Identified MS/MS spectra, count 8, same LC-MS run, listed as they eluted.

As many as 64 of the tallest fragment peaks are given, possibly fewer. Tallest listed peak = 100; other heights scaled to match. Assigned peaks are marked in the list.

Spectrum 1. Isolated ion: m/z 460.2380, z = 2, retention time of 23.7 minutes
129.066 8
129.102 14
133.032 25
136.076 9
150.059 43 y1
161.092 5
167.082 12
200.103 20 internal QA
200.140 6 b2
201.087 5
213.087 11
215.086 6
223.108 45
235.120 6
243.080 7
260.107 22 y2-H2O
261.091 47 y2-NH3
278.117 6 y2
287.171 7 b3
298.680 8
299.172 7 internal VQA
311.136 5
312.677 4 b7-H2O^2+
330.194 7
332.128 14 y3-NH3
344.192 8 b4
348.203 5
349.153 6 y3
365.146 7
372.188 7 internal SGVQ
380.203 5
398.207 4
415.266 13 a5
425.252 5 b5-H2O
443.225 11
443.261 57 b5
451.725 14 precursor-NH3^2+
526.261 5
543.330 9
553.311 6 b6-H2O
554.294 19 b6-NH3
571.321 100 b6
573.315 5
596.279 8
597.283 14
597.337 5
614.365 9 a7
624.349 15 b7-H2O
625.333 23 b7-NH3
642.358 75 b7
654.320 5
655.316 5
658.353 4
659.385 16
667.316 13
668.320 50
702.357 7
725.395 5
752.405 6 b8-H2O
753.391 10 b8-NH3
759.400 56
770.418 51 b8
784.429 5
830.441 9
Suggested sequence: KASGVQAQM
P(correct): 99%
PTMs: none; Calculated mass: 918.4593 Da; Precursor neutral mass: 918.461 Da

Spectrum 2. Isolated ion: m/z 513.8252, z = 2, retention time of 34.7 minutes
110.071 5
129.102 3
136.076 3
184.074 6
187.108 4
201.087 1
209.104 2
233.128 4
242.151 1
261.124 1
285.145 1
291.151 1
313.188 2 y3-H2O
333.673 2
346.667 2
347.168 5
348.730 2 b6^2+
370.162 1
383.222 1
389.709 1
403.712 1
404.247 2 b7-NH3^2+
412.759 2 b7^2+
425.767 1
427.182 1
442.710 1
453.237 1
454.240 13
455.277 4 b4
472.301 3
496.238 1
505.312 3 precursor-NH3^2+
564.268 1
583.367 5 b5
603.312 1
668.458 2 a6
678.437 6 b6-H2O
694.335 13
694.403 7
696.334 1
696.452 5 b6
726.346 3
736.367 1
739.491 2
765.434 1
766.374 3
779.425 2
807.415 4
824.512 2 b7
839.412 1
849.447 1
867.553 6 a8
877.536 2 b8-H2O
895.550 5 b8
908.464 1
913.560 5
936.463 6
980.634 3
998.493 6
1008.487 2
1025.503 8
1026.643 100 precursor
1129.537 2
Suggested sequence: VRAQKIQAL
P(correct): 90%
PTMs: none; Calculated mass: 1025.6346 Da; Protein: Cathepsin F (CTSF, Q9UBX1); Taxon: Homo sapiens; Precursor neutral mass: 1025.636 Da

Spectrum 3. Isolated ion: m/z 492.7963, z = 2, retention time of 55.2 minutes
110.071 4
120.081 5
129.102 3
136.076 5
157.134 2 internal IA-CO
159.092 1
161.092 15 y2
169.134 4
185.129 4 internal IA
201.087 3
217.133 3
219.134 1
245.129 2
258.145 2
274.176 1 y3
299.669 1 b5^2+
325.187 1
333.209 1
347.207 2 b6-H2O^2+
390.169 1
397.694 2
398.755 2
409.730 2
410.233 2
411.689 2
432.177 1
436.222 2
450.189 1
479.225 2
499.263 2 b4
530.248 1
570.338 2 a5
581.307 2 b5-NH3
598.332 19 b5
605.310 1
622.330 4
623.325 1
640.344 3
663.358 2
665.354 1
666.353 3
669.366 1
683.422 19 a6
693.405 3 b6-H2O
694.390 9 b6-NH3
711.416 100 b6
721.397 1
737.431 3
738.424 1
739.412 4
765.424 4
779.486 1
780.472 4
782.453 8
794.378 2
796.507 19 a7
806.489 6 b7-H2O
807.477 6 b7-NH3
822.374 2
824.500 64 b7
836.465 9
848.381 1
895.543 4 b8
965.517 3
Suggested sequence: QVRDVIIAA
P(correct): 99%
PTMs: none; Calculated mass: 983.5764 Da; Protein: Phospholipase A and acyltransferase 3 (PLAAT3, P53816); Taxon: Homo sapiens; Precursor neutral mass: 983.578 Da

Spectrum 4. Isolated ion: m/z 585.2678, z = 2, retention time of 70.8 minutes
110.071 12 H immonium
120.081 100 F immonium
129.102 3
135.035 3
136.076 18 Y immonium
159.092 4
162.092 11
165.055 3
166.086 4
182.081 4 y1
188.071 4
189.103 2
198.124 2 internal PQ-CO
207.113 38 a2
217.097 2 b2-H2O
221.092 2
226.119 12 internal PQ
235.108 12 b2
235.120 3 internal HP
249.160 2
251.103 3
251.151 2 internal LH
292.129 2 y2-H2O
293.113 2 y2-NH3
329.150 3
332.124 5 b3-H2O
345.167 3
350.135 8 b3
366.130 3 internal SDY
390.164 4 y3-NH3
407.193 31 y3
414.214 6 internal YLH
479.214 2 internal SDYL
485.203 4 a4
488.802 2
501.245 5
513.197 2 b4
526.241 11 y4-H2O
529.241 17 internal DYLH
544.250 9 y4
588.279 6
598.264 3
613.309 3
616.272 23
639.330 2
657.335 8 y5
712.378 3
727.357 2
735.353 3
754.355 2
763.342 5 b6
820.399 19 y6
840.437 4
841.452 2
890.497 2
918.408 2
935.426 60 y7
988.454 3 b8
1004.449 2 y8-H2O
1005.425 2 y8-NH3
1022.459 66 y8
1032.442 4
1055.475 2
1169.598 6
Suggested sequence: FSDYLHPQY
P(correct): 99%
PTMs: none; Calculated mass: 1168.5189 Da; Protein: Cell cycle progression protein 1 (CCPG1, Q9ULG6); Taxon: Homo sapiens; Precursor neutral mass: 1168.521 Da

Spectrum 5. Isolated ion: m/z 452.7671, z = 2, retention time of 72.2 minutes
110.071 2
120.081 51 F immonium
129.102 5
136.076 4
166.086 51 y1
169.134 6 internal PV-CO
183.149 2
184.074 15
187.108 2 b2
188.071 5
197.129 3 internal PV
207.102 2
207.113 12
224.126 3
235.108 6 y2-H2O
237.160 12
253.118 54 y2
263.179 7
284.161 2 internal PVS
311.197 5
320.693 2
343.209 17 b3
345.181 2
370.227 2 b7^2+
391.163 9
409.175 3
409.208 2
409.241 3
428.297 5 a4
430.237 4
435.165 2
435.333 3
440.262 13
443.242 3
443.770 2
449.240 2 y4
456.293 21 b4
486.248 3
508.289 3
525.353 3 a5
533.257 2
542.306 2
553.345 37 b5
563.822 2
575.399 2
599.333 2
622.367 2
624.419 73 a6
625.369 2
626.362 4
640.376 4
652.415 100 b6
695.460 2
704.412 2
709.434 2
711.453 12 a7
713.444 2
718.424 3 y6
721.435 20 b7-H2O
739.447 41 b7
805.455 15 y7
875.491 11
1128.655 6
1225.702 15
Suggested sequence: VSRIPVSF
P(correct): 99%
PTMs: none; Calculated mass: 903.5178 Da; Protein: Leucine-rich repeat and calponin homology domain-containing protein 4 (LRCH4, O75427); Taxon: Homo sapiens; Precursor neutral mass: 903.520 Da

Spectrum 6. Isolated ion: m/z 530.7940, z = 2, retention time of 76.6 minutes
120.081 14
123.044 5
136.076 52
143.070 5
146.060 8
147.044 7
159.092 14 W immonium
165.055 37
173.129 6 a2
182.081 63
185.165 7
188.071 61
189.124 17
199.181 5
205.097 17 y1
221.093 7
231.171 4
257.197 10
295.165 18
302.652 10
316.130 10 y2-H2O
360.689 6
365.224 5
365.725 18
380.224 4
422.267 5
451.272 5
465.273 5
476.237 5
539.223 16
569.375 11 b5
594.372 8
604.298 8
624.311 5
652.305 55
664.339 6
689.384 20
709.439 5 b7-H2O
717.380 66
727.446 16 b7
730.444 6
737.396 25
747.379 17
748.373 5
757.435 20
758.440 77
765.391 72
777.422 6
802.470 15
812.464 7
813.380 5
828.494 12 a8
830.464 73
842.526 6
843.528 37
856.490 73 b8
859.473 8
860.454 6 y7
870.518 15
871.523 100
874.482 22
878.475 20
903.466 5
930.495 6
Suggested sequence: LSRLVGTEW
P(correct): 90%
PTMs: none; Calculated mass: 1059.5713 Da; Protein: Protein polybromo-1 (PBRM1, Q86U86); Taxon: Homo sapiens; Precursor neutral mass: 1059.573 Da

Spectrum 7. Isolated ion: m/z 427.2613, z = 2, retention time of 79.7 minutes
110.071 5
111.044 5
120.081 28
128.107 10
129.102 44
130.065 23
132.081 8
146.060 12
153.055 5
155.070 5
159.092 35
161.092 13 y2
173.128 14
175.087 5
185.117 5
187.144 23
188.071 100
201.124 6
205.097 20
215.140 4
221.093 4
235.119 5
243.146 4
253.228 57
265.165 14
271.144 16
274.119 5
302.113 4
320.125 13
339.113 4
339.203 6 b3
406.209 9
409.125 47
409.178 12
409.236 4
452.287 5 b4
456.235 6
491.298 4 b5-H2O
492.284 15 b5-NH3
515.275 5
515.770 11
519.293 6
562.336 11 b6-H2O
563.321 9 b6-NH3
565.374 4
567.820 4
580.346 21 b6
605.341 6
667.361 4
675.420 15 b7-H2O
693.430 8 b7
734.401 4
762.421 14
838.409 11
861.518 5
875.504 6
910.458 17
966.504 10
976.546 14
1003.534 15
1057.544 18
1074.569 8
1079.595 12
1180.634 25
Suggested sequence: QPLIGAIAA
P(correct): 90%
PTMs: none; Calculated mass: 852.5069 Da; Protein: Aldehyde dehydrogenase family 3 member A2 (ALDH3A2, P51648); Taxon: Homo sapiens; Precursor neutral mass: 852.508 Da

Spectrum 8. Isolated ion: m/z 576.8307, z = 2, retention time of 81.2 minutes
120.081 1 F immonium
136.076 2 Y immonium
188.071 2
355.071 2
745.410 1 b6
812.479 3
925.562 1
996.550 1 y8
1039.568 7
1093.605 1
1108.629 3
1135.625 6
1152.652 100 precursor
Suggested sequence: RSTPFRYLL
P(correct): 90%
PTMs: none; Calculated mass: 1151.6451 Da; Protein: Proteasome assembly chaperone 2 (PSMG2, Q969U7); Taxon: Homo sapiens; Precursor neutral mass: 1151.647 Da

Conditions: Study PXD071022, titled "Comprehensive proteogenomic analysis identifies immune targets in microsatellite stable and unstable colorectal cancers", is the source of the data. Source species: Homo sapiens. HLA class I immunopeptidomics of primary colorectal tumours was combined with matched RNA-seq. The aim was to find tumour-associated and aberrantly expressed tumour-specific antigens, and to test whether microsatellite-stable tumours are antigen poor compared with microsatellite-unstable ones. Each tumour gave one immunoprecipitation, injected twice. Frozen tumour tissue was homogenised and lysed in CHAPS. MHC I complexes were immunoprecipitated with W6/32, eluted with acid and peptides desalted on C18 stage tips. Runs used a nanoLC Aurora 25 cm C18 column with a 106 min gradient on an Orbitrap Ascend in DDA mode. Experimental condition: material: primary tumor tissue (colon); clinical group: colorectal adenocarcinoma; extract: HLA class I peptides (W6/32 immunoprecipitation). Prep note: protease digestion skipped. Run on Orbitrap Ascend.